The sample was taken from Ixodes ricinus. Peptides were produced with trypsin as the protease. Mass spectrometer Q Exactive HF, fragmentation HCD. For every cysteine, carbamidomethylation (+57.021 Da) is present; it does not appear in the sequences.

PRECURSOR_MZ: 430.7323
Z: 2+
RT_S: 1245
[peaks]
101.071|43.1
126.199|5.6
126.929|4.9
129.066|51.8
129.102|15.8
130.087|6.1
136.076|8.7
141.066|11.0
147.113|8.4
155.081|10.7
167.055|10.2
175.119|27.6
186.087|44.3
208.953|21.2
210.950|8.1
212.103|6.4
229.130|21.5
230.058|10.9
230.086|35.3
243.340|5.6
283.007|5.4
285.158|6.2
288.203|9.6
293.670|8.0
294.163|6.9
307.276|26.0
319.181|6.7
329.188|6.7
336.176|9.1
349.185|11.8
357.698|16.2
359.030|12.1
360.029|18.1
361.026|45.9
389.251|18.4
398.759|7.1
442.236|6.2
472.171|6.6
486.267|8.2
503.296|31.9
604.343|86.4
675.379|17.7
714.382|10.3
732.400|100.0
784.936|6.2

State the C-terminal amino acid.
Arginine (R)

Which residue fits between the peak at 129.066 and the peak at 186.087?
With a residue mass of 57.021, glycine (G) matches the gap of 57.021.

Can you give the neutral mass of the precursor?
859.450 Da, obtained as 2 × (m/z − 1.00728).

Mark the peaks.
101.071: a2
129.066: b2
175.119: y1
186.087: b3
288.203: y2
293.670: y5-H2O++
294.163: y5-NH3++
329.188: y6-H2O++
357.698: y7-H2O++
389.251: y3
486.267: y4-NH3
503.296: y4
604.343: y5
675.379: y6
732.400: y7

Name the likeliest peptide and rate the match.
GAGATNTLR (confidence 99%)

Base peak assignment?
m/z 732.400 corresponds to y7, i.e. the last 7 residues (GATNTLR), charge 1+.

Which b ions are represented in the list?
b2 and b3.

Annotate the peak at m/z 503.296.
The ion at m/z 503.296 is y4, corresponding to the last 4 residues (NTLR), charge 1+.